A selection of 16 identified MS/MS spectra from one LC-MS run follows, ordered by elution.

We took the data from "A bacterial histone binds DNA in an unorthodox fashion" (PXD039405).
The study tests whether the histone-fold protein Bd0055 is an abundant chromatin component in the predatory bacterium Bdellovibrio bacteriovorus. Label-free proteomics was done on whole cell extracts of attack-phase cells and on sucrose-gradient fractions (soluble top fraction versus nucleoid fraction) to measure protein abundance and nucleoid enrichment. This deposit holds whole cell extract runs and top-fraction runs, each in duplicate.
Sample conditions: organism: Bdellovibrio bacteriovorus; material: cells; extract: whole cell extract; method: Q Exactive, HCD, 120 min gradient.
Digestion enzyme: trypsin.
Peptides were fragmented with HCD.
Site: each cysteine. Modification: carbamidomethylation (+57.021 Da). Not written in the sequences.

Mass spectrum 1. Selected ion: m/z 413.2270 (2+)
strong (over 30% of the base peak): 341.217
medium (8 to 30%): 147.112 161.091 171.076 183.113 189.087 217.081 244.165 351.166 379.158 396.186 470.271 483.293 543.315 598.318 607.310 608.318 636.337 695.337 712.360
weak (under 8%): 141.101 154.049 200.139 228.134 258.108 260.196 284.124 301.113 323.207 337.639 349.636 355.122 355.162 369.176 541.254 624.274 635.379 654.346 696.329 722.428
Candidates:
* INDAAPPK - confident, 99%
Error: +0.3 ppm | Bonds covered: 6 of 7 | Neutral mass: 824.439 Da
What each peak is: 147.112 -> y1+ | 200.139 -> a2+ | 228.134 -> b2+ | 244.165 -> y2+ | 258.108 -> internal-DAA | 301.113 -> internal-NDA | 323.207 -> y3-H2O+ | 341.217 -> y3+ | 355.162 -> internal-DAAP | 396.186 -> b4-H2O+ | 483.293 -> y5+ | 598.318 -> y6+ | 695.337 -> y7-NH3+ | 712.360 -> y7+

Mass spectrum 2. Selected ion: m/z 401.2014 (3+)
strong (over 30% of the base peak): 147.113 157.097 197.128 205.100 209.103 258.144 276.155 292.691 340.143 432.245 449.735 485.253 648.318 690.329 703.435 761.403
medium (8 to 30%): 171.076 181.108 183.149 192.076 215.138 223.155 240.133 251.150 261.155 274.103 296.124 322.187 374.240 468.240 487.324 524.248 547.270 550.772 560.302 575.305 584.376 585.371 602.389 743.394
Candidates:
* TMAHLTDGVEK - confident, 99%
Error: +1.2 ppm | Bonds covered: 9 of 10 | Neutral mass: 1200.582 Da
What each peak is: 147.113 -> y1+ | 157.097 -> internal-GV | 181.108 -> internal-AH-CO | 197.128 -> internal-LT-H2O | 205.100 -> a2+ | 209.103 -> internal-AH | 215.138 -> internal-LT | 223.155 -> internal-HL-CO | 251.150 -> internal-HL | 258.144 -> y2-H2O+ | 274.103 -> internal-TDG | 276.155 -> y2+ | 322.187 -> internal-AHL | 340.143 -> internal-MAH | 432.245 -> y4+ | 449.735 -> y8++ | 485.253 -> y9++ | 547.270 -> y5+ | 550.772 -> y10++ | 648.318 -> y6+ | 743.394 -> y7-H2O+ | 761.403 -> y7+

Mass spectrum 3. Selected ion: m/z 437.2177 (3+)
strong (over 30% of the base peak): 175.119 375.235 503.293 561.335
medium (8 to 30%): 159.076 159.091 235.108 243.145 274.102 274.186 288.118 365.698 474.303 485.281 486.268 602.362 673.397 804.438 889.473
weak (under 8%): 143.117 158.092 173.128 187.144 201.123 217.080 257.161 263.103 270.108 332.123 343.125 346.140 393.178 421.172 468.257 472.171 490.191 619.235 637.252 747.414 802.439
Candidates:
* SADFSEAVQTVR - confident, 99%
Error: +0.2 ppm | Bonds covered: 10 of 11 | Neutral mass: 1308.631 Da
What each peak is: 158.092 -> y1-NH3+ | 159.076 -> b2+ | 173.128 -> internal-TV-CO | 175.119 -> y1+ | 201.123 -> internal-TV | 217.080 -> internal-SE | 235.108 -> internal-FS | 243.145 -> y4-H2O++ | 257.161 -> y2-NH3+ | 263.103 -> internal-DF | 270.108 -> internal-SEA-H2O | 274.102 -> b3+ | 274.186 -> y2+ | 288.118 -> internal-SEA | 375.235 -> y3+ | 393.178 -> a4+ | 421.172 -> b4+ | 485.281 -> y4-H2O+ | 486.268 -> y4-NH3+ | 490.191 -> b5-H2O+ | 503.293 -> y4+ | 602.362 -> y5+ | 619.235 -> b6-H2O+ | 637.252 -> b6+ | 673.397 -> y6+ | 802.439 -> y7+ | 889.473 -> y8+

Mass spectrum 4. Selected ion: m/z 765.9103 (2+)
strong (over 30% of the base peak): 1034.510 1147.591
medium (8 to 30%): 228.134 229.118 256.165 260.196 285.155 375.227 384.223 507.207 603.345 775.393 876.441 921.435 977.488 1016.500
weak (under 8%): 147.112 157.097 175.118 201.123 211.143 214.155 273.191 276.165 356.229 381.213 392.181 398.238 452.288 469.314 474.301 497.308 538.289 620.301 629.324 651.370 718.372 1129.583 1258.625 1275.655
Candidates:
* VGVQIGTTGDEVVTR - confident, 99%
Error: +0.7 ppm | Bonds covered: 12 of 14 | Neutral mass: 1529.806 Da
What each peak is: 157.097 -> b2+ | 175.118 -> y1+ | 201.123 -> internal-VT | 228.134 -> internal-VQ | 229.118 -> internal-EV | 256.165 -> b3+ | 276.165 -> y2+ | 285.155 -> internal-GVQ | 356.229 -> a4+ | 384.223 -> b4+ | 398.238 -> internal-GVQI | 469.314 -> a5+ | 474.301 -> y4+ | 497.308 -> b5+ | 603.345 -> y5+ | 629.324 -> y12-H2O++ | 718.372 -> y6+ | 775.393 -> y7+ | 876.441 -> y8+ | 977.488 -> y9+ | 1016.500 -> y10-H2O+ | 1034.510 -> y10+ | 1129.583 -> y11-H2O+ | 1147.591 -> y11+ | 1258.625 -> y12-NH3+ | 1275.655 -> y12+

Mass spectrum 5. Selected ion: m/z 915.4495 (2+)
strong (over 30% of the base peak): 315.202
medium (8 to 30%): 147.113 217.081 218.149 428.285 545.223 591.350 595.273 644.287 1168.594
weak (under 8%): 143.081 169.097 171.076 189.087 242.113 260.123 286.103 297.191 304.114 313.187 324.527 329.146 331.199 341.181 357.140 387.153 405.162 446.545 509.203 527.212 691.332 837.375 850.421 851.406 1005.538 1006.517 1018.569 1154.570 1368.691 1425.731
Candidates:
* STDTGTVYNNSVYIPAK - confident, 99%
Error: +0.1 ppm | Bonds covered: 10 of 16 | Neutral mass: 1828.884 Da
What each peak is: 147.113 -> y1+ | 169.097 -> internal-PA | 171.076 -> b2-H2O+ | 189.087 -> b2+ | 217.081 -> internal-TD | 218.149 -> y2+ | 242.113 -> internal-TGT-H2O | 260.123 -> internal-TGT | 286.103 -> b3-H2O+ | 297.191 -> y3-H2O+ | 304.114 -> b3+ | 315.202 -> y3+ | 387.153 -> b4-H2O+ | 405.162 -> b4+ | 428.285 -> y4+ | 545.223 -> b6-H2O+ | 591.350 -> y5+ | 644.287 -> b7-H2O+ | 1005.538 -> y9+ | 1168.594 -> y10+ | 1425.731 -> y13+

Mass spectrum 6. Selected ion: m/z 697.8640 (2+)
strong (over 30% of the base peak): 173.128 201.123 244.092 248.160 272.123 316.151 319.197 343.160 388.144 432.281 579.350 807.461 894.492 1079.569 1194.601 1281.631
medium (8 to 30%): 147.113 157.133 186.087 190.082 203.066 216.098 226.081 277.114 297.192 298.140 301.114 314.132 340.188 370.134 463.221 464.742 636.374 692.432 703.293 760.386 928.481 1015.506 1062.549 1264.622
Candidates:
* ISDGQSDIFIATK - confident, 99%
Error: +3.3 ppm | Bonds covered: 11 of 12 | Neutral mass: 1393.713 Da
What each peak is: 147.113 -> y1+ | 173.128 -> a2+ | 186.087 -> internal-GQ | 201.123 -> b2+ | 203.066 -> internal-SD | 216.098 -> internal-QS | 248.160 -> y2+ | 298.140 -> b3-H2O+ | 301.114 -> internal-DGQ | 316.151 -> b3+ | 319.197 -> y3+ | 388.144 -> internal-SDGQ | 432.281 -> y4+ | 463.221 -> internal-SDIF | 579.350 -> y5+ | 692.432 -> y6+ | 703.293 -> b7+ | 807.461 -> y7+ | 894.492 -> y8+ | 1062.549 -> y10-NH3+ | 1079.569 -> y10+ | 1194.601 -> y11+ | 1281.631 -> y12+

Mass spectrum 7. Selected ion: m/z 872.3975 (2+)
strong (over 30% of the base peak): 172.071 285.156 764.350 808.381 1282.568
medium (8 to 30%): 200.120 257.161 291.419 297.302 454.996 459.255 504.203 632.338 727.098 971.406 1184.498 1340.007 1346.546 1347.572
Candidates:
* GNIIYSGQM[+15.9949]PFEEDK - fairly confident, 90%
Error: -1.0 ppm | Bonds covered: 4 of 14 | Neutral mass: 1742.780 Da
What each peak is: 172.071 -> b2+ | 257.161 -> a3+ | 285.156 -> b3+ | 764.350 -> y6+ | 1346.546 -> y11+

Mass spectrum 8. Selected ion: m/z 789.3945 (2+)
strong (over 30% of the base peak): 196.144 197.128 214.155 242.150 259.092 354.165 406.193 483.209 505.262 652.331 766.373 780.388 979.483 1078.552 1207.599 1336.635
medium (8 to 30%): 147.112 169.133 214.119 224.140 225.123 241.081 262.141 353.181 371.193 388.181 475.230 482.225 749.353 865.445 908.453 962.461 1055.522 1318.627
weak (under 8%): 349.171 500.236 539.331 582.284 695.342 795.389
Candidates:
* QIEEVNVNFVGSDK - confident, 99%
Error: +0.7 ppm | Bonds covered: 12 of 13 | Neutral mass: 1576.774 Da
What each peak is: 147.112 -> y1+ | 214.119 -> internal-VN | 214.155 -> a2+ | 224.140 -> b2-H2O+ | 225.123 -> b2-NH3+ | 241.081 -> internal-EE-H2O | 242.150 -> b2+ | 259.092 -> internal-EE | 262.141 -> y2+ | 349.171 -> y3+ | 353.181 -> b3-H2O+ | 354.165 -> b3-NH3+ | 371.193 -> b3+ | 388.181 -> y4-H2O+ | 406.193 -> y4+ | 475.230 -> internal-NVNF | 482.225 -> b4-H2O+ | 483.209 -> b4-NH3+ | 500.236 -> b4+ | 505.262 -> y5+ | 652.331 -> y6+ | 695.342 -> b6-H2O+ | 749.353 -> y7-NH3+ | 766.373 -> y7+ | 780.388 -> precursor-H2O++ | 795.389 -> b7-NH3+ | 865.445 -> y8+ | 908.453 -> b8-H2O+ | 962.461 -> y9-NH3+ | 979.483 -> y9+ | 1055.522 -> b9-H2O+ | 1078.552 -> y10+ | 1207.599 -> y11+ | 1318.627 -> y12-H2O+ | 1336.635 -> y12+

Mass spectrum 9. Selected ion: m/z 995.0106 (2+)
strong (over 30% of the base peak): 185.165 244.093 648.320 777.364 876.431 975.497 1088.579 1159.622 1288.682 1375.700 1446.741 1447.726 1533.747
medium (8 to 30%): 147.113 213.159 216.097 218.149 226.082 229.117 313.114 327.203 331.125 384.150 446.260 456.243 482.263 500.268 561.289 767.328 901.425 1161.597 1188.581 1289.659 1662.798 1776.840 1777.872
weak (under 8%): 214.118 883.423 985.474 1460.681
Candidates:
* LVNESASEALVVESDEVAK - fairly confident, 90%
Error: +5.9 ppm | Bonds covered: 16 of 18 | Neutral mass: 1988.007 Da
What each peak is: 147.113 -> y1+ | 185.165 -> a2+ | 213.159 -> b2+ | 214.118 -> internal-VN | 216.097 -> internal-NE-CO | 218.149 -> y2+ | 226.082 -> internal-NE-H2O | 229.117 -> internal-VE | 244.093 -> internal-NE | 313.114 -> internal-NES-H2O | 327.203 -> b3+ | 331.125 -> internal-NES | 446.260 -> y4+ | 456.243 -> b4+ | 561.289 -> y5+ | 648.320 -> y6+ | 777.364 -> y7+ | 876.431 -> y8+ | 883.423 -> b9-H2O+ | 901.425 -> b9+ | 975.497 -> y9+ | 1088.579 -> y10+ | 1159.622 -> y11+ | 1288.682 -> y12+ | 1375.700 -> y13+ | 1446.741 -> y14+ | 1533.747 -> y15+ | 1662.798 -> y16+ | 1776.840 -> y17+

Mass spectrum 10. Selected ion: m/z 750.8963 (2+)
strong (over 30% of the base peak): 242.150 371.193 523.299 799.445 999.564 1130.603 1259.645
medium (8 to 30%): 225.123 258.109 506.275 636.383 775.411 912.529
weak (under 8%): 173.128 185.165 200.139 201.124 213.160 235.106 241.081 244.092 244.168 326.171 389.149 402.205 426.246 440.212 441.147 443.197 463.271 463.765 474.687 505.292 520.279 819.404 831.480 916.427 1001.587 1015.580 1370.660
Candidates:
* IQEMSIYIPPGPR - confident, 99%
Error: -1.7 ppm | Bonds covered: 8 of 12 | Neutral mass: 1499.778 Da
What each peak is: 173.128 -> internal-SI-CO | 201.124 -> internal-SI | 225.123 -> b2-NH3+ | 242.150 -> b2+ | 258.109 -> internal-QE | 371.193 -> b3+ | 389.149 -> internal-QEM | 426.246 -> y4+ | 506.275 -> y5-NH3+ | 523.299 -> y5+ | 636.383 -> y6+ | 799.445 -> y7+ | 912.529 -> y8+ | 999.564 -> y9+ | 1130.603 -> y10+ | 1259.645 -> y11+

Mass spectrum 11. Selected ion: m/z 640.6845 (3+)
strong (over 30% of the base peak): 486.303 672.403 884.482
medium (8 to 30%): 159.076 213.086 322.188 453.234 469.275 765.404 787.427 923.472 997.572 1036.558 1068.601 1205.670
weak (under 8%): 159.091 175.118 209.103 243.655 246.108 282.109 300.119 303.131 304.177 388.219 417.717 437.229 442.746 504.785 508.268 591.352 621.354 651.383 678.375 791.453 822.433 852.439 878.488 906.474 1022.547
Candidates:
* TGSGIWLHAIPDSVPLTR - confident, 99%
Error: +2.7 ppm | Bonds covered: 11 of 17 | Neutral mass: 1919.032 Da
What each peak is: 159.076 -> b2+ | 159.091 -> immonium W | 175.118 -> y1+ | 209.103 -> internal-HA | 213.086 -> internal-PD | 243.655 -> y4++ | 246.108 -> b3+ | 282.109 -> internal-PDS-H2O | 300.119 -> internal-PDS | 303.131 -> b4+ | 322.188 -> internal-LHA | 417.717 -> b8-H2O++ | 437.229 -> internal-WLH | 442.746 -> y8++ | 453.234 -> b9-H2O++ | 469.275 -> y4-NH3+ | 486.303 -> y4+ | 508.268 -> internal-WLHA | 672.403 -> y6+ | 787.427 -> y7+ | 852.439 -> b8+ | 884.482 -> y8+ | 923.472 -> b9+ | 997.572 -> y9+ | 1036.558 -> b10+ | 1068.601 -> y10+ | 1205.670 -> y11+

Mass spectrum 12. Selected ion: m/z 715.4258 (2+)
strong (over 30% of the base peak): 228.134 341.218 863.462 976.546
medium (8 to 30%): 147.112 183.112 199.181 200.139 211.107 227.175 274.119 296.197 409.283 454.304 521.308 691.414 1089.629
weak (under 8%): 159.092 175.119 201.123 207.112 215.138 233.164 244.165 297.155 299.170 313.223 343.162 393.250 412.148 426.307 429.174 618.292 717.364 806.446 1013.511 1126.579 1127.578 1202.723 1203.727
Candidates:
* LNLIIGDGIQFVK - confident, 99%
Error: +2.1 ppm | Bonds covered: 9 of 12 | Neutral mass: 1428.837 Da
What each peak is: 147.112 -> y1+ | 199.181 -> internal-LI-CO | 200.139 -> a2+ | 211.107 -> b2-NH3+ | 227.175 -> internal-LI | 228.134 -> b2+ | 299.170 -> internal-GIQ | 313.223 -> a3+ | 341.218 -> b3+ | 343.162 -> internal-IGDG | 393.250 -> y3+ | 426.307 -> a4+ | 454.304 -> b4+ | 521.308 -> y4+ | 691.414 -> y6+ | 806.446 -> y7+ | 863.462 -> y8+ | 976.546 -> y9+ | 1089.629 -> y10+ | 1202.723 -> y11+ | 1203.727 -> y11+ isotope

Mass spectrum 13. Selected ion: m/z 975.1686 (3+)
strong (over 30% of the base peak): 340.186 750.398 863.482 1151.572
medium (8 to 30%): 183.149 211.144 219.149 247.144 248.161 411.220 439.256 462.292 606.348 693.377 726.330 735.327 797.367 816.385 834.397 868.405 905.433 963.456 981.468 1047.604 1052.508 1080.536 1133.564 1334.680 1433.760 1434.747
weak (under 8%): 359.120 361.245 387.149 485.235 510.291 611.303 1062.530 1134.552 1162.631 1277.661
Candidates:
* VFVGSDTQFVAPIEVGDDAIIGSGSTITK - confident, 99%
Error: -0.8 ppm | Bonds covered: 17 of 28 | Neutral mass: 2922.484 Da
What each peak is: 183.149 -> internal-PI-CO | 211.144 -> internal-PI | 219.149 -> a2+ | 247.144 -> b2+ | 248.161 -> y2+ | 340.186 -> internal-PIE | 359.120 -> internal-GDDA | 361.245 -> y3+ | 387.149 -> internal-VGDD | 439.256 -> internal-PIEV | 462.292 -> y4+ | 606.348 -> y6+ | 611.303 -> internal-PIEVGD | 693.377 -> y7+ | 750.398 -> y8+ | 816.385 -> b8-H2O+ | 834.397 -> b8+ | 863.482 -> y9+ | 963.456 -> b9-H2O+ | 981.468 -> b9+ | 1047.604 -> y11+ | 1062.530 -> b10-H2O+ | 1080.536 -> b10+ | 1133.564 -> b11-H2O+ | 1134.552 -> b11-NH3+ | 1151.572 -> b11+ | 1162.631 -> y12+ | 1277.661 -> y13+ | 1334.680 -> y14+ | 1433.760 -> y15+

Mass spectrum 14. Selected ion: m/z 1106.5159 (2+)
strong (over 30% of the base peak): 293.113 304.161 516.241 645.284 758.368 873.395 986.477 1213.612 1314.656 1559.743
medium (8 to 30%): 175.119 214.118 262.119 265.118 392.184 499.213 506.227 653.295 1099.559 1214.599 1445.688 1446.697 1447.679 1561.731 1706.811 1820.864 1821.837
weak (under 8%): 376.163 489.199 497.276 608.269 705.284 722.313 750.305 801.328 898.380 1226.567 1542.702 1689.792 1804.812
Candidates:
* YEVNFNMTNLLDLEPDER - confident, 99%
Error: +0.8 ppm | Bonds covered: 15 of 17 | Neutral mass: 2211.017 Da
What each peak is: 175.119 -> y1+ | 214.118 -> internal-VN | 262.119 -> internal-NF | 265.118 -> a2+ | 293.113 -> b2+ | 304.161 -> y2+ | 376.163 -> internal-NFN | 392.184 -> b3+ | 489.199 -> b4-NH3+ | 499.213 -> y4-NH3+ | 506.227 -> b4+ | 516.241 -> y4+ | 645.284 -> y5+ | 653.295 -> b5+ | 750.305 -> b6-NH3+ | 758.368 -> y6+ | 873.395 -> y7+ | 898.380 -> b7+ | 986.477 -> y8+ | 1099.559 -> y9+ | 1213.612 -> y10+ | 1226.567 -> b10+ | 1314.656 -> y11+ | 1445.688 -> y12+ | 1446.697 -> y12+ isotope | 1542.702 -> y13-NH3+ | 1559.743 -> y13+ | 1689.792 -> y14-NH3+ | 1706.811 -> y14+ | 1820.864 -> y15+

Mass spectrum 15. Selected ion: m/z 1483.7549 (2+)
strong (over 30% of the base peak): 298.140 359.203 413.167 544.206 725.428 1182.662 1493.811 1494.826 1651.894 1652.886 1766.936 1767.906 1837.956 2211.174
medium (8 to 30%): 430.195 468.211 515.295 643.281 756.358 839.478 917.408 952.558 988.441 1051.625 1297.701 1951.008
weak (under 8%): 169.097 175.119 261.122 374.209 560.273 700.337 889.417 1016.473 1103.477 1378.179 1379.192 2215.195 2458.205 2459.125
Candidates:
* VLPAEDMPYLADGTPVDMVLNPLGVPSR - confident, 99%
Error: +0.8 ppm | Bonds covered: 15 of 27 | Neutral mass: 2965.495 Da
What each peak is: 169.097 -> internal-PA | 175.119 -> y1+ | 261.122 -> internal-PY | 298.140 -> internal-PAE | 359.203 -> y3+ | 374.209 -> internal-PYL | 413.167 -> internal-PAED | 515.295 -> y5+ | 544.206 -> internal-PAEDM | 560.273 -> internal-PYLAD | 725.428 -> y7+ | 756.358 -> b7+ | 839.478 -> y8+ | 952.558 -> y9+ | 1016.473 -> b9+ | 1051.625 -> y10+ | 1182.662 -> y11+ | 1297.701 -> y12+ | 1493.811 -> y14+ | 1494.826 -> y14+ isotope | 1651.894 -> y16+ | 1652.886 -> y16+ isotope | 1766.936 -> y17+ | 1837.956 -> y18+ | 1951.008 -> y19+ | 2211.174 -> y21+

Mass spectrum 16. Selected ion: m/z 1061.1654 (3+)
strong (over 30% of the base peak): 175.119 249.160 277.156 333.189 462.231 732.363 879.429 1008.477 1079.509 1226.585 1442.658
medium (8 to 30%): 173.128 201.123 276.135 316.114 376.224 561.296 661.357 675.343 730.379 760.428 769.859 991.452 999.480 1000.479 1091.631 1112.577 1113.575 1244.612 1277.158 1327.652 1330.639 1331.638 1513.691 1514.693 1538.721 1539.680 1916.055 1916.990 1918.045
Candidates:
* IYVGNLSYSLDDQSLADTFAEFGNVESAR - confident, 99%
Error: -4.5 ppm | Bonds covered: 14 of 28 | Neutral mass: 3180.474 Da
What each peak is: 173.128 -> internal-LS-CO | 175.119 -> y1+ | 201.123 -> internal-LS | 249.160 -> a2+ | 277.156 -> b2+ | 333.189 -> y3+ | 376.224 -> b3+ | 462.231 -> y4+ | 561.296 -> y5+ | 675.343 -> y6+ | 730.379 -> b7-NH3+ | 732.363 -> y7+ | 879.429 -> y8+ | 991.452 -> y9-NH3+ | 1008.477 -> y9+ | 1079.509 -> y10+ | 1226.585 -> y11+ | 1442.658 -> y13+ | 1513.691 -> y14+ | 1514.693 -> y14+ isotope